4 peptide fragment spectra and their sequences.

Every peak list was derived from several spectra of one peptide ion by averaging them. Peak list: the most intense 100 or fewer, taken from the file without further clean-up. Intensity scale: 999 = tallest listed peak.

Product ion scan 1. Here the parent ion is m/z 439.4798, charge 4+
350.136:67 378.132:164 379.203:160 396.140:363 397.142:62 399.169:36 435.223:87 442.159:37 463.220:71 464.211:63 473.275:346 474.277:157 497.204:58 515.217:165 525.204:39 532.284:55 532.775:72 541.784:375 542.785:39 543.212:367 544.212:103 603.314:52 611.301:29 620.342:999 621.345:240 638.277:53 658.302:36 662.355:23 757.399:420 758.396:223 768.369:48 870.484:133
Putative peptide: EHEFLQTLHFNAIR
Confidence: fairly high, 90%
Chemical formula: C80H119N23O22
Interpreted peaks:
378.132: b3-H2O
379.203: y6(2+)
399.169: internal HFN
473.275: y4
474.277: y4+i
515.217: a4
525.204: b4-H2O
541.784: y9-NH3(2+)
543.212: b4
544.212: b4+i
603.314: y5-NH3
620.342: y5
621.345: y5+i
757.399: y6
758.396: y6+i
870.484: y7

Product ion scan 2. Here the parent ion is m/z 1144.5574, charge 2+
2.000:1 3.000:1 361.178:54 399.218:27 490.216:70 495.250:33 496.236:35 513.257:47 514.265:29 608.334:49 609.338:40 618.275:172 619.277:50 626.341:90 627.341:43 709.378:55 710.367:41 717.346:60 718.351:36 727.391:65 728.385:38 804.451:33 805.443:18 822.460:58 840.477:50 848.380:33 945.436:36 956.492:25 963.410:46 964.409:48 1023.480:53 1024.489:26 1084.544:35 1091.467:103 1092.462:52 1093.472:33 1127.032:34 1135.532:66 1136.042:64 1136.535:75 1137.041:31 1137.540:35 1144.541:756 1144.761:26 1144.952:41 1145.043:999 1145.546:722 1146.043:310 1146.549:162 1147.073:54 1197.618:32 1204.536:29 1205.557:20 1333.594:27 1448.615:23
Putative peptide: ELGVNLTLDEIQDMVQEADR
Confidence: high, 99%
Chemical formula: C95H158N26O37S
Interpreted peaks:
361.178: y3
399.218: b4
490.216: y4
495.250: b5-H2O
496.236: b5-NH3
513.257: b5
514.265: b5+i
608.334: b6-H2O
609.338: b6-H2O+i
618.275: y5
619.277: y5+i
626.341: b6
627.341: b6+i
709.378: b7-H2O
710.367: b7-NH3
717.346: y6
718.351: y6+i
727.391: b7
728.385: b7+i
822.460: b8-H2O
840.477: b8
848.380: y7
945.436: y16(2+)
963.410: y8
964.409: y8+i
1023.480: y18(2+)
1084.544: b10
1091.467: y9
1092.462: y9+i
1093.472: y9+2i
1135.532: p-H2O(2+)
1136.042: p-H2O(2+)+i
1136.535: p-H2O(2+)+2i
1137.041: p-H2O(2+)+3i
1144.541: p(2+)
1145.043: p(2+)+i
1145.546: p(2+)+2i
1146.043: p(2+)+3i
1197.618: b11
1204.536: y10
1205.557: y10+i
1333.594: y11
1448.615: y12

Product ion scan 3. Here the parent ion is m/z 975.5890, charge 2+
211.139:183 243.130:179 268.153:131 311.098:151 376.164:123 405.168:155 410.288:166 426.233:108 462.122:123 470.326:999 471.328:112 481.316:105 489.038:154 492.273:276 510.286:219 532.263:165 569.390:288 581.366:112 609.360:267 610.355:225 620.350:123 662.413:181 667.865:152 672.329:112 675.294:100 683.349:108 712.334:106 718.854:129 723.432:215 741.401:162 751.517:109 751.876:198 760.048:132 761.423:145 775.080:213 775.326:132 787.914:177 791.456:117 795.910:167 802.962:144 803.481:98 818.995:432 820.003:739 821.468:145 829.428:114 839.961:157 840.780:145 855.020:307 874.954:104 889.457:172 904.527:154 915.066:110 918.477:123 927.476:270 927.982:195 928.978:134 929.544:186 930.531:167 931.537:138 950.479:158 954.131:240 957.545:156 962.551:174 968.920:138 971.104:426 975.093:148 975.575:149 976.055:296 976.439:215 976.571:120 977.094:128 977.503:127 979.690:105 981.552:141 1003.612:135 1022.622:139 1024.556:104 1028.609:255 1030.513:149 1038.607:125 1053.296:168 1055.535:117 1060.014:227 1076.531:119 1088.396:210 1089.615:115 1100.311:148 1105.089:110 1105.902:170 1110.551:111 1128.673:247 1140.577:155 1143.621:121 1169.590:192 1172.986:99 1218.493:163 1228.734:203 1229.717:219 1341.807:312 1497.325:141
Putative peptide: EIAPVVITVVSC[Carbamidomethyl]LVPILK
Confidence: high, 99%
Chemical formula: C91H160N20O24S
Interpreted peaks:
243.130: b2
470.326: y4
471.328: y4+i
492.273: b5-H2O
510.286: b5
569.390: y5
581.366: a6
609.360: b6
662.413: y12-H2O(2+)
818.995: y15(2+)
904.527: b9-H2O
929.544: y8
930.531: y8+i
931.537: y8+2i
975.575: p(2+)
1003.612: b10-H2O
1028.609: y9
1228.734: y11
1229.717: y11+i
1341.807: y12

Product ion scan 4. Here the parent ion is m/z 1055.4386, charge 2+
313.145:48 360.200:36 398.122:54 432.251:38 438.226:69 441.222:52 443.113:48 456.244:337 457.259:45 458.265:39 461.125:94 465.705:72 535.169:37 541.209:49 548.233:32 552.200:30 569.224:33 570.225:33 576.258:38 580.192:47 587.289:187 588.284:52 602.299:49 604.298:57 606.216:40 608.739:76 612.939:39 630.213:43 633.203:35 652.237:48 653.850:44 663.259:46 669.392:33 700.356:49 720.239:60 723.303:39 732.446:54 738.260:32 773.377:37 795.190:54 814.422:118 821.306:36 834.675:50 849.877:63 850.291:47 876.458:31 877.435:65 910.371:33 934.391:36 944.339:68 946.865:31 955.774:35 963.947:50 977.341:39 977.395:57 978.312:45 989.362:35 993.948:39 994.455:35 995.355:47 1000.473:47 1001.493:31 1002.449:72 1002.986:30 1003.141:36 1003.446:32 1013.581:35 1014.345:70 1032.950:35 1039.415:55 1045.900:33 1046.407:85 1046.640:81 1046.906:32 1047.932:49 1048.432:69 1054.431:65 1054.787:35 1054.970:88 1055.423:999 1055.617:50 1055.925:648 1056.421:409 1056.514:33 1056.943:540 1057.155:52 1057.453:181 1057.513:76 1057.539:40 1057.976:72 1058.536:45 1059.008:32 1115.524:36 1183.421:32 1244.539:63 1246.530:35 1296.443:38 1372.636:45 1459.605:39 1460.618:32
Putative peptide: EDSM[Oxidation]TASQEDADNIMPSPR
Confidence: high, 99%
Chemical formula: C82H132N24O37S2
Interpreted peaks:
438.226: y4-H2O
456.244: y4
461.125: b4-H2O
552.200: a5
580.192: b5
587.289: y5
588.284: y5+i
633.203: b6-H2O
700.356: y6
720.239: b7-H2O
738.260: b7
814.422: y7
977.341: b9-H2O
978.312: b9-NH3
995.355: b9
1000.473: y9
1001.493: y9+i
1046.407: p-H2O(2+)
1046.906: p-H2O(2+)+i
1055.423: p(2+)
1055.925: p(2+)+i
1056.421: p(2+)+2i
1115.524: y10
1244.539: y11
1296.443: b12
1372.636: y12
1459.605: y13
1460.618: y13+i

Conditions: Species: Zea mays. Spectra were acquired by CID fragmentation.